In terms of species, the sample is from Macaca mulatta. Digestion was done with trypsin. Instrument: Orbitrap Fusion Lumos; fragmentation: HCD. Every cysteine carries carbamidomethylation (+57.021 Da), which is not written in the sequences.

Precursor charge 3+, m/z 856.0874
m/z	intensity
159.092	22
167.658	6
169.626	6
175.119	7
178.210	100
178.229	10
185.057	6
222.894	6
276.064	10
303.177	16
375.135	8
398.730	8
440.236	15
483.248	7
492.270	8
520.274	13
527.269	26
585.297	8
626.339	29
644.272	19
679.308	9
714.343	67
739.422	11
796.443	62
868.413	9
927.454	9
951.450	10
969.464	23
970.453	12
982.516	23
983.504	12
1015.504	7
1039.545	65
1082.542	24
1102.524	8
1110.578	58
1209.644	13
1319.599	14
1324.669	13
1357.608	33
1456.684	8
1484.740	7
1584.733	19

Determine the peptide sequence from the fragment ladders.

For the precursor at m/z 856.0874 in charge state 3+, the neutral mass is 2565.240 Da.

y fragments, read from the C-terminus, starting with one water and one proton (19.018):
y1 175.119: +156.101 = R
y ion 303.177: +128.058 = a gap (could be Q, or A + G, in either order)
y ion 440.236: +137.059 = H
y ion 527.269: +87.033 = S
y ion 626.339: +99.070 = V
y ion 739.422: +113.083 = L/I
y ion 796.443: +57.021 = G
y ion 982.516: +186.073 = W
y ion 1039.545: +57.029 = G
y ion 1110.578: +71.033 = A
y ion 1209.644: +99.066 = V
y ion 1324.669: +115.025 = D
Last y ion to whole peptide (MH+): 1241.58 = a gap, not read here

From a start of one proton (1.007), the b ions read from the N-terminal end:
b ion 585.297: +584.290 = a gap, not read here
b ion 714.343: +129.046 = E
b ion 868.413: +154.070 = a gap (could be G + P, in either order)
b ion 969.464: +101.051 = T
b ion 1082.542: +113.078 = L/I
b ion 1357.608: +275.066 = a gap (could be C(+57.02) + D, in either order)
b ion 1456.684: +99.076 = V
b ion 1584.733: +128.049 = a gap (could be Q, or A + G, in either order)

From b 1082.542, y 1324.669 and the neutral mass: 160.04 = C(+57.02)

The steps fix {584.290}E{154.070}TLCDVAGWGLVSH{128.058}R, where a mass stands for residues that they leave open. I and L are not distinguished.

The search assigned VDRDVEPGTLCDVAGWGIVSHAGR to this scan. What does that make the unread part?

- VDRDV: calculated 584.292, observed 584.290
- PG: calculated 154.074, observed 154.070
- AG: calculated 128.059, observed 128.058
Calculated mass 2565.239 Da; observed 2565.240 Da.

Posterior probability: 99%
Peak labels: y(1) (175.119) | y(3) (303.177) | y(4) (440.236) | y(5) (527.269) | y(6) (626.339) | y(7) (739.422) | y(8) (796.443) | y(8)++ (398.730) | y(9) (982.516) | y(10) (1039.545) | y(10)++ (520.274) | y(11) (1110.578) | y(12) (1209.644) | y(13) (1324.669) | b(5) (585.297) | b(6) (714.343) | b(8) (868.413) | b(9) (969.464) | b(10) (1082.542) | b(12) (1357.608) | b(12)++ (679.308) | b(13) (1456.684) | b(15) (1584.733) | y(9)-NH3++ (483.248) | b(9)-H2O (951.450) | int(CD) (276.064) | int(CDV) (375.135) | int(PGTLCD) (644.272) | W immonium (159.092)